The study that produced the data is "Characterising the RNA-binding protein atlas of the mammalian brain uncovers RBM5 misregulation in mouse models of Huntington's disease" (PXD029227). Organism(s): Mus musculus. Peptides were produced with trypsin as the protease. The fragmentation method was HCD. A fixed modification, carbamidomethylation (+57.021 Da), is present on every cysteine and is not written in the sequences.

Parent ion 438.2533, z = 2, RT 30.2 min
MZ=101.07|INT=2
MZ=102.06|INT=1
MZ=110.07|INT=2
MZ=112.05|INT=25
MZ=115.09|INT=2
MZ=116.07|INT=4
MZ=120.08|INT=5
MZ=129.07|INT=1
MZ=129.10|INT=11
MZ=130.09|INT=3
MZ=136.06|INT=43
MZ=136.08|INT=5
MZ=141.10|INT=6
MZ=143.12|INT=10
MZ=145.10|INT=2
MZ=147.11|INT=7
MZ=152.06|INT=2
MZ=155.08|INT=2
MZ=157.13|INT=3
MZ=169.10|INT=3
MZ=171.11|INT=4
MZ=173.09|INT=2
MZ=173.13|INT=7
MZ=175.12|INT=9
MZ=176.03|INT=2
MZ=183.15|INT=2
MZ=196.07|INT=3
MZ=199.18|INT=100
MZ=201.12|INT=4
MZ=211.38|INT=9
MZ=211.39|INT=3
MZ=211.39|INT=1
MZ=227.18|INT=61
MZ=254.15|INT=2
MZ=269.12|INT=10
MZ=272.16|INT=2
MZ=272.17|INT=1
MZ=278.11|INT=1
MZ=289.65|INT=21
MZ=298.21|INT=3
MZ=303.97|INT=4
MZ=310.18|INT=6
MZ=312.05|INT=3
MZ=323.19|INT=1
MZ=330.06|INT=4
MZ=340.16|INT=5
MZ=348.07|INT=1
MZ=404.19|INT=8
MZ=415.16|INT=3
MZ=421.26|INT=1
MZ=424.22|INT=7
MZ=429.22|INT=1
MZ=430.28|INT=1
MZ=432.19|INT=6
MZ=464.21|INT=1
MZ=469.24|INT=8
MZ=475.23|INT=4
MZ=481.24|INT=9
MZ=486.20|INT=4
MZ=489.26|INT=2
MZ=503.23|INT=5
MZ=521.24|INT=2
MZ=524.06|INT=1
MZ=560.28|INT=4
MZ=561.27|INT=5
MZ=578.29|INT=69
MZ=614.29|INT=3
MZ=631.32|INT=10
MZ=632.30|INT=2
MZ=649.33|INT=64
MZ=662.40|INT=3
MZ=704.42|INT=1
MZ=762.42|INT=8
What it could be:
- LLAPGNYK (99%)
Mods: none; Molecular formula: C41H66N10O11; Precursor error: +0.9 ppm; Matched intensity: 64%; Backbone bonds with an ion: 7 of 7; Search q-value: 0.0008; Source protein: Carboxypeptidase E (Cpe, Q00493); Observed mass: 874.492 Da
Peaks accounted for: a2 (199.18); y5 (578.29); y6 (649.33); b2 (227.18); y5²⁺ (289.65); y1-H2O (129.10); internal PGN (269.12); y4 (481.24); y7 (762.42); y1 (147.11); y3 (424.22); y2 (310.18); internal AP-CO (141.10); internal PGNY (432.19); imm Y (136.08); internal APGN (340.16); y5-NH3 (561.27); b3 (298.21); internal AP (169.10); y1-NH3 (130.09); internal PG (155.08); y6-NH3 (632.30); y4-NH3 (464.21); internal NY (278.11)